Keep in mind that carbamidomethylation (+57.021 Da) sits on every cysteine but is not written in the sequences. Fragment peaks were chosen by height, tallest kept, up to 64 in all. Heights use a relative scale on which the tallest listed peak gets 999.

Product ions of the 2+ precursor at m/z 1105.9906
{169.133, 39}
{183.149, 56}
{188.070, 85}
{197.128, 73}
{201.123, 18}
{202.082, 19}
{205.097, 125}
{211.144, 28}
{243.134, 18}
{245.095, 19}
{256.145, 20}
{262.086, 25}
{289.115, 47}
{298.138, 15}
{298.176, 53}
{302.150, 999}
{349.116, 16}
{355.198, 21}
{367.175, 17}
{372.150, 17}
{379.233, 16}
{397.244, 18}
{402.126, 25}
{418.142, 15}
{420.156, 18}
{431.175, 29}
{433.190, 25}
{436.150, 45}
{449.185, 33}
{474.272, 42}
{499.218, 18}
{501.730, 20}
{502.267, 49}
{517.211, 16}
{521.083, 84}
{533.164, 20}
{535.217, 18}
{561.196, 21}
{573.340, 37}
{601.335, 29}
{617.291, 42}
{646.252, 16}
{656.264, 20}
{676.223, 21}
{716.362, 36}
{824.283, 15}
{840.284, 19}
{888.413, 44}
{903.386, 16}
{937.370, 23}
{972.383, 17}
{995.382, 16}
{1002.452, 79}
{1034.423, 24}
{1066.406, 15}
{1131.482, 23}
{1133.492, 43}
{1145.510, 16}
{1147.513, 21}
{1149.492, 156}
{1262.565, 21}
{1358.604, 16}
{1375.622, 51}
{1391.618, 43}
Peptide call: VPISGFN(deam)GDNM(ox)LEVSSNMPW, fair; else VPISGFN(deam)GDNMLEVSSNM(ox)PW, speculative
The doubt is over which residue is modified.
From protein: Elongation factor 1-alpha (eef-1A.1, P53013); Protein positions: 191-210; Measured neutral mass: 2209.967 Da
Marked peaks, taking the likeliest candidate: 169.133 is a2, 183.149 is int PI-CO, 197.128 is b2, 201.123 is int IS, 202.082 is int SN, 205.097 is y1, 211.144 is int PI, 243.134 is int LE, 262.086 is int NM(ox), 289.115 is int SSN, 298.176 is int PIS, 302.150 is y2, 355.198 is int PISG, 379.233 is b4-H2O, 397.244 is b4, 402.126 is int N(deam)GDN, 420.156 is int SSNM, 433.190 is y3, 502.267 is int PISGF, 573.340 is a6, 601.335 is b6, 617.291 is int PISGFN(deam), 716.362 is b7, 888.413 is b9, 1002.452 is b10, 1131.482 is b11-H2O, 1149.492 is b11, 1262.565 is b12, 1391.618 is b13

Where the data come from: Organism: Caenorhabditis elegans. Sample conditions: strain: syp-4::ha(ie29); gfp::cosa-1(meIs8); genotype: HA-tagged SYP-4, GFP-tagged COSA-1; material: meiotic nuclei from germline; time: young adult (48 hours after L1); medium: peptone-enriched nematode growth medium with E. coli OP50; treatment: bait: anti-HA antibody (SYP-4::HA); extract: anti-HA immunoprecipitation, in-gel digestion. Proteolytic enzyme: chymotrypsin.